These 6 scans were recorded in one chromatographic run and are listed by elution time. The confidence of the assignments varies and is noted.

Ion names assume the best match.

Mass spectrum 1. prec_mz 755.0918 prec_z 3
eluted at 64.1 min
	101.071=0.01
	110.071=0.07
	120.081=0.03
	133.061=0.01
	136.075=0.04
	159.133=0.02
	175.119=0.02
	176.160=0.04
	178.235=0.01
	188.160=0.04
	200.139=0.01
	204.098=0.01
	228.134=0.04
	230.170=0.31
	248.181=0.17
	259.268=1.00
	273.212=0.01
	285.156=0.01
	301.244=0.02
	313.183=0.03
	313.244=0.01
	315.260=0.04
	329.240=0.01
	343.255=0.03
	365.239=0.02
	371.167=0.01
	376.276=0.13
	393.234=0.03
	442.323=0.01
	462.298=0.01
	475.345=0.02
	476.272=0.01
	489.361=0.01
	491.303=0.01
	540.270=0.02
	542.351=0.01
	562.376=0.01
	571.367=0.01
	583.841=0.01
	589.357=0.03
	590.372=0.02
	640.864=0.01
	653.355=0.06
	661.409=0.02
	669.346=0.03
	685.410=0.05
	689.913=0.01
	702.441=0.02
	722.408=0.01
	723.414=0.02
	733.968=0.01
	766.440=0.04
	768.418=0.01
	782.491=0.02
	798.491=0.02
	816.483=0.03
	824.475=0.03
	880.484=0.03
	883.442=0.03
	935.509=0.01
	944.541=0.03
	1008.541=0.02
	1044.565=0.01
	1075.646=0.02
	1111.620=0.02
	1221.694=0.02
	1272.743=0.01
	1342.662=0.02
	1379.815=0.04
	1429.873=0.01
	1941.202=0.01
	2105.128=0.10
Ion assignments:
- 230.170: whole tag
- 376.276: y1
- 136.075: imm. Y
- 669.346: b3
- 393.234: b1
- 883.442: b5
- 120.081: imm. F
- 723.414: y4+i
- 365.239: a1
- 475.345: y2
- 689.913: y8²⁺
- 722.408: y4
- 562.376: y3
- 768.418: b4
Candidate sequences: {"(tmt)-YFEVN(deam)GEK(tmt)IC(cam)SVK(tmt) at M+2": "90%"}
Molecular formula: C94[13C]12H168N19[15N]3O29S
Monoisotopic mass: 2260.2382 Da
Species: Bacillus subtilis
Neutral mass: 2262.254 Da (M+2 peak)

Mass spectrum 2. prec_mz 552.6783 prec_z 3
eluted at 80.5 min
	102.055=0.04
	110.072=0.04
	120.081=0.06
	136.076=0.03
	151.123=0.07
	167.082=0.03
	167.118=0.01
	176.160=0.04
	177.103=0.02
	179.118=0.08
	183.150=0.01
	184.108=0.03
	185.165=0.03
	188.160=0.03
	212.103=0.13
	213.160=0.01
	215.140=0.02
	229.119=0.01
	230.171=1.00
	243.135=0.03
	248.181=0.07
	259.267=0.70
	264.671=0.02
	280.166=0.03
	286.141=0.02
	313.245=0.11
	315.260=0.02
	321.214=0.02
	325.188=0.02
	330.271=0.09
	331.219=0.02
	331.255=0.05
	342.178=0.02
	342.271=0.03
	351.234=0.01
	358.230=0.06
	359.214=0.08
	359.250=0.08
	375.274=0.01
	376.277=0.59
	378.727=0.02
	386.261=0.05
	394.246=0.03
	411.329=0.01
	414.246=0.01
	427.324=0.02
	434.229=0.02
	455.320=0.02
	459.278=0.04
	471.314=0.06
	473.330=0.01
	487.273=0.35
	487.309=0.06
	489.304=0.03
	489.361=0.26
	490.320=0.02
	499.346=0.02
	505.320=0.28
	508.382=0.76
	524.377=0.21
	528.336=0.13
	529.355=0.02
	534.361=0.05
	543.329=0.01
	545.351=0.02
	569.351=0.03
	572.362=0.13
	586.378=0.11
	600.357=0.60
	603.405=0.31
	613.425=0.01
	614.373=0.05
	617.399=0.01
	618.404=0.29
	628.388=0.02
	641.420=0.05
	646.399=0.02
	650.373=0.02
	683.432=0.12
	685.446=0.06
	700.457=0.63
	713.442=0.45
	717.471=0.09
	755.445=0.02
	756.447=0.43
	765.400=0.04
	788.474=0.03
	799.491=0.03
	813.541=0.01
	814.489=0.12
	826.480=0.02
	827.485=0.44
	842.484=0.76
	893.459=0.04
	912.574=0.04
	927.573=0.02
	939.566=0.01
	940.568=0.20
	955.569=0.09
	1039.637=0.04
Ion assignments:
- 230.171: whole tag
- 842.484: b5
- 700.457: y4
- 600.357: b3
- 376.277: y1
- 713.442: b4
- 487.273: b2
- 603.405: y3
- 489.361: y2
- 572.362: a3
- 212.103: internal PN
- 528.336: y7²⁺
- 814.489: a5
- 683.432: y4-NH3
- 586.378: y3-NH3
- 955.569: b6
- 359.214: b1
- 359.250: y1-NH3
- 685.446: a4
- 102.055: imm. E
- 459.278: a2
- 184.108: internal PN-CO
- 243.135: internal LE
- 927.573: a6
- 325.188: internal LPN
- 331.219: a1
- 215.140: internal LE-CO
- 813.541: y5
Candidate sequences: {"(tmt)-EQLLELPNIK(tmt) at M+1": "99%"}
Molecular formula: C70[13C]8H133N15[15N]2O21
Monoisotopic mass: 1654.0071 Da
Species: Bacillus subtilis
Neutral mass: 1655.013 Da (M+1 peak)

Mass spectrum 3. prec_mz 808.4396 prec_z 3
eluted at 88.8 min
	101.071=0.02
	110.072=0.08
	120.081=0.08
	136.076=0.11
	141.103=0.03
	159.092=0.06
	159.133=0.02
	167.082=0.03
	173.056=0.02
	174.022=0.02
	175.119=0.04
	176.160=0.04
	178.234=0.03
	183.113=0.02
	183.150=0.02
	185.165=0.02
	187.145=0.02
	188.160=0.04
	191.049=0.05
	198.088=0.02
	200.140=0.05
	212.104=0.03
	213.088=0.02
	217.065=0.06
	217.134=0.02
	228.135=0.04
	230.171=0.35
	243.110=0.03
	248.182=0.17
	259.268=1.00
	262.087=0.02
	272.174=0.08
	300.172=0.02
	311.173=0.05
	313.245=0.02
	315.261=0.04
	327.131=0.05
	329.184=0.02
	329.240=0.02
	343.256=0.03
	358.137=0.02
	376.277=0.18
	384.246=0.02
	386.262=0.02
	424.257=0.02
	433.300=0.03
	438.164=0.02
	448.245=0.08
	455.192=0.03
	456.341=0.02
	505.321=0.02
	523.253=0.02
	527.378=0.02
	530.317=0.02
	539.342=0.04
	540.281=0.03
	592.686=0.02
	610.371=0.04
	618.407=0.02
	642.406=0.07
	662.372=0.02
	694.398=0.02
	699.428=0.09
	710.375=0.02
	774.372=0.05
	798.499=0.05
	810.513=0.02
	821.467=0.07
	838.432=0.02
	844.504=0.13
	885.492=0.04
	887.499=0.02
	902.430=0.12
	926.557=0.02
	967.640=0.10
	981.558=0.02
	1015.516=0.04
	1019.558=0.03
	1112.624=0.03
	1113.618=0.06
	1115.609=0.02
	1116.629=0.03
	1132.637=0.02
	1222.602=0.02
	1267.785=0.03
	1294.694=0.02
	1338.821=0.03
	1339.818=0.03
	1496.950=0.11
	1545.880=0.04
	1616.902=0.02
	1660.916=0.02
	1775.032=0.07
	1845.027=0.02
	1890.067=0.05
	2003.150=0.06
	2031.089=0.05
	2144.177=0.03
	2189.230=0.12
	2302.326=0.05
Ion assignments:
- 230.171: whole tag
- 699.428: b5
- 272.174: y2
- 642.406: b4
- 821.467: y7
- 1113.618: b9+i
- 798.499: b6
- 175.119: y1
- 315.261: a1
- 610.371: y5
- 343.256: b1
- 1112.624: b9
- 101.071: imm. Q
- 527.378: b3
- 926.557: b7
- 456.341: b2
Candidate sequences: {"(tmt)-LLADGVQADILN(deam)M(ox)PNPLQPR at M+2": "80%", "(tmt)-LLADGVQADILNM(ox)PNPLQPR at M+3": "10%"}
The 1 Da shift has two readings: isotope or deamidation.
Species: Bacillus subtilis
Neutral mass: 2422.297 Da (M+2 peak)

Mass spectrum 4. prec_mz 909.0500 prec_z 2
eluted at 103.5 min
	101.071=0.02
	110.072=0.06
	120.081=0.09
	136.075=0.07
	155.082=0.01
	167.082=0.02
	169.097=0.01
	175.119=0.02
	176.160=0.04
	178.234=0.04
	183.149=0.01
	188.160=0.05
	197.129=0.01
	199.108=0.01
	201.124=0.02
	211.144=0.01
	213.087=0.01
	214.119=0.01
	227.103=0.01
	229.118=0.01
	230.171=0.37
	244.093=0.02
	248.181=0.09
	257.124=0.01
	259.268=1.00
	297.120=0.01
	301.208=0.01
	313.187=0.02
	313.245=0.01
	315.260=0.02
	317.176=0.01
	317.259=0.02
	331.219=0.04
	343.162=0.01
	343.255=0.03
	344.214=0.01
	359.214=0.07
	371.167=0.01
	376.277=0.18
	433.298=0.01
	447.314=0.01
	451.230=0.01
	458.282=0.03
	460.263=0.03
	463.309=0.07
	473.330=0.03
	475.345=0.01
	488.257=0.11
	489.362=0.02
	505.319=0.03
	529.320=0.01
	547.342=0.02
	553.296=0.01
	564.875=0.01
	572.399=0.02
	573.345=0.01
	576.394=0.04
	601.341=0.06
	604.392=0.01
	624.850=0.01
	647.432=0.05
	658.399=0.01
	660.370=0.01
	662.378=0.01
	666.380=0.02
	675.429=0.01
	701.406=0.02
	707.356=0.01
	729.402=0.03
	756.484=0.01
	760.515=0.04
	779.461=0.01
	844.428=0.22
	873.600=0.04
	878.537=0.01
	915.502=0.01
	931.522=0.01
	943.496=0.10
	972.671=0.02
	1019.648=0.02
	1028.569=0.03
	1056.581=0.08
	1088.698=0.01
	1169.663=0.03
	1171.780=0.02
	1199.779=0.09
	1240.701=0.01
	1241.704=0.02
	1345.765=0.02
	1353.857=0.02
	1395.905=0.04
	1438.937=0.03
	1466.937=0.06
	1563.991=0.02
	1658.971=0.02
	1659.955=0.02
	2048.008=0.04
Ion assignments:
- 230.171: whole tag
- 844.428: b5
- 376.277: y1
- 488.257: b2
- 943.496: b6
- 1056.581: b7
- 463.309: y2
- 359.214: b1
- 601.341: b3
- 647.432: y4
- 576.394: y3
- 331.219: a1
- 873.600: y6
- 760.515: y5
- 460.263: a2
- 1169.663: b8
- 729.402: b4
- 972.671: y7
- 701.406: a4
- 101.071: imm. Q
- 1241.704: b9+i
- 915.502: a6
- 573.345: a3
- 1240.701: b9
- 343.162: internal QDV
Candidate sequences: {"(tmt)-EELQDVLLALSK(tmt) at M+1": "99%"}
Molecular formula: C76[13C]8H144N16[15N]2O25
Monoisotopic mass: 1815.0759 Da
Species: Bacillus subtilis
Neutral mass: 1816.085 Da (M+1 peak)

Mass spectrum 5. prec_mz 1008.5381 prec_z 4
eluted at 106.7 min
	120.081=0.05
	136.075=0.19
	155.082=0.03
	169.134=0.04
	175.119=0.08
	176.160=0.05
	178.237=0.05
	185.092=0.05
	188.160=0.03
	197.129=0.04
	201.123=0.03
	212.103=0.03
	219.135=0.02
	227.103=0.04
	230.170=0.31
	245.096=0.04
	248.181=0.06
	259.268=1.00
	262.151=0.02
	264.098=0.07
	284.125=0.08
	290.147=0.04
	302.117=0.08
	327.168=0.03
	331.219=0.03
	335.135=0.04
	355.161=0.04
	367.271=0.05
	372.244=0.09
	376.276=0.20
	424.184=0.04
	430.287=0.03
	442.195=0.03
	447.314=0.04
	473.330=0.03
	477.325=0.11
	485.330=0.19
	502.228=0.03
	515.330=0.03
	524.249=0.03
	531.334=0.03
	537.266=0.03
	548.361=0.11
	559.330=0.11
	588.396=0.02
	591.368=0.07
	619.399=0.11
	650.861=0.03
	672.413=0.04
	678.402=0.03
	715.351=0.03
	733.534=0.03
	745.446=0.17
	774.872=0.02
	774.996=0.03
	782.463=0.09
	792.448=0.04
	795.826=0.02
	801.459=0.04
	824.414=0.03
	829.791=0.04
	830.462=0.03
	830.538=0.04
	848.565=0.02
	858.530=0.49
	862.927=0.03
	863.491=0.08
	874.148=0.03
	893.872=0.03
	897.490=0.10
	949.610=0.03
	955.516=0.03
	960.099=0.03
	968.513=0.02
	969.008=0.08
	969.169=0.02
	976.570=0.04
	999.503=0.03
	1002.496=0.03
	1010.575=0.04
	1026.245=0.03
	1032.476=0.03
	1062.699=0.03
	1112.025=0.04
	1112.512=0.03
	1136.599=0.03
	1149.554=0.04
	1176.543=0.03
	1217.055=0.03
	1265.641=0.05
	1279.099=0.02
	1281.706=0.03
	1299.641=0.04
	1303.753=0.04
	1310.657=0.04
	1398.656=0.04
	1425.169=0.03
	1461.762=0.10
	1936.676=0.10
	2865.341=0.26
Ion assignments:
- 858.530: b6
- 230.170: whole tag
- 376.276: y1
- 485.330: b3
- 136.075: imm. Y
- 745.446: b5
- 477.325: y2
- 548.361: y3
- 619.399: y4
- 897.490: y6
- 372.244: b2
- 782.463: y5
- 284.125: internal PEG
- 335.135: internal GYN
- 1303.753: y10-CH4SO
- 355.161: internal PEGA
- 1010.575: y7
- 830.538: a6
- 442.195: internal PEGAS
- 1281.706: b11-H2O
- 531.334: y3-NH3
Candidate sequences: {"(tmt)-AALPYLPEGASIITTTSVEGYNPSPM(ox)LLDYAATK(tmt) at M+2": "85%"}
Molecular formula: C177[13C]8H292N38[15N]2O57S
Monoisotopic mass: 4028.1110 Da
Species: Bacillus subtilis
Neutral mass: 4030.123 Da (M+2 peak)

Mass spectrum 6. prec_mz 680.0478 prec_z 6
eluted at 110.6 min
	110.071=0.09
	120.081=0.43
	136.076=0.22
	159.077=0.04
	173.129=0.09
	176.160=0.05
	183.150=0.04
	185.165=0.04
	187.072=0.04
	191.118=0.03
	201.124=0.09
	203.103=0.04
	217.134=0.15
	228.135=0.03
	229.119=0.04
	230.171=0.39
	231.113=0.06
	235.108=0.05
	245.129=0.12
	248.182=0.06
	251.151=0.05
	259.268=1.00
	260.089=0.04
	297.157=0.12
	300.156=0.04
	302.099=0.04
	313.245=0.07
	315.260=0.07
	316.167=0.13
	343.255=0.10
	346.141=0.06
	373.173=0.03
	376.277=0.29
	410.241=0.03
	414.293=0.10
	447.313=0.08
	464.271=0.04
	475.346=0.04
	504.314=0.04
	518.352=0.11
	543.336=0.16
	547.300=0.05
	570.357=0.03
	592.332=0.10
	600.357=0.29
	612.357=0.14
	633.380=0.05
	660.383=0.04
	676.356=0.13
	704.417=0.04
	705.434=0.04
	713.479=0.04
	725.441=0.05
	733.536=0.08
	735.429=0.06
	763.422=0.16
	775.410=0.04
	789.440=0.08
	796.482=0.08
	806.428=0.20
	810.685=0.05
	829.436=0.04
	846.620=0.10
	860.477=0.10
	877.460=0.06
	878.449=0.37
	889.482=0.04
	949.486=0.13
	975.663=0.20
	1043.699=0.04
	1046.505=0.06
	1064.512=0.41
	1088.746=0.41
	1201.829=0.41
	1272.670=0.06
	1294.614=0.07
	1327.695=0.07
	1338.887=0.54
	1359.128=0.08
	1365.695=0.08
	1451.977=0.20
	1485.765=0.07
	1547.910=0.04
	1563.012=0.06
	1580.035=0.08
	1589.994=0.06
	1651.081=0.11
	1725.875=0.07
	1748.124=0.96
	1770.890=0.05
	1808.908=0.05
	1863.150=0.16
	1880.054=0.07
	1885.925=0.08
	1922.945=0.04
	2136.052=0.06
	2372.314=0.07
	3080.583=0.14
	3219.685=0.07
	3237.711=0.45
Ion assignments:
- 1748.124: y11
- 1338.887: y7
- 120.081: imm. F
- 1064.512: b8
- 1088.746: y5
- 1201.829: y6
- 230.171: whole tag
- 878.449: b6
- 376.277: y1
- 600.357: b4
- 136.076: imm. Y
- 975.663: y4
- 1451.977: y8
- 763.422: b5
- 543.336: b3
- 1863.150: y12
- 217.134: internal PF-CO
- 949.486: b7
- 316.167: internal PFA
- 297.157: internal PAQ
- 245.129: internal PF
- 1651.081: y10
- 343.255: b1
- 846.620: y3
- 414.293: b2
- 201.124: internal TV
- 173.129: internal TV-CO
- 110.071: imm. H
- 1580.035: y9
- 733.536: y2
- 1294.614: b10-H2O
- 315.260: a1
- 1046.505: b8-H2O
- 735.429: a5
- 1563.012: y9-NH3
- 251.151: internal LH
- 547.300: internal PAQLH
- 229.119: internal ID
- 187.072: internal EG
- 302.099: internal DAD
- 713.479: internal LEIK(tmt)
- 300.156: internal AID
- 260.089: internal SGD
- 660.383: internal PAQLHL
- 159.077: internal EG-CO
- 410.241: internal PAQL
- 373.173: internal LSGD
Candidate sequences: {"(tmt)-IAEGYDADFTVLSGDPFAIDPAQLHLLEIK(tmt)K(tmt) at M+1": "99%"}
Molecular formula: C180[13C]12H300N39[15N]3O54
Monoisotopic mass: 4073.2334 Da
Species: Bacillus subtilis
Neutral mass: 4074.243 Da (M+1 peak)

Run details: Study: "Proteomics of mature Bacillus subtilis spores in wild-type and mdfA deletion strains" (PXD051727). In terms of species, the sample is from Bacillus subtilis PY79. Sample conditions: strain: PY79; material: mature spores; extract: high pH reversed-phase peptide fraction; fraction: 5. Digested with trypsin. The instrument was Orbitrap Fusion.